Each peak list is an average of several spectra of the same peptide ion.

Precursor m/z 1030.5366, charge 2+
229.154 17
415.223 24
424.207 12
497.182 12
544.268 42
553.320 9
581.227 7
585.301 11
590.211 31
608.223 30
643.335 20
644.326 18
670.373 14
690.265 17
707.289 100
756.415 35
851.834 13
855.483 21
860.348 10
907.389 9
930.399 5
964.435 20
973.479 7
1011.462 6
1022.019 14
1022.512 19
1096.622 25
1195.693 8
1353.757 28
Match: NYDSQVGTVQLVLVEGPNK
Reliability: 0.99
Chemical formula: C90H146N24O31; Calculated mass: 2059.0586 Da; Intensity explained: 75%; Cleavages seen: 9 of 18
Interpreted peaks: {"y4": 415.22, "y5": 544.27, "b5-H2O": 590.21, "b5": 608.22, "y6": 643.34, "b6-NH3": 690.27, "b6": 707.29, "y7": 756.42, "y8": 855.48, "b9": 964.44, "prec-NH3^2+": 1022.02, "prec-NH3^2+ M+1": 1022.51, "y10": 1096.62, "y11": 1195.69, "y13": 1353.76}

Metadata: The biological material was derived from Zea mays. Tandem mass spectra were obtained by CID.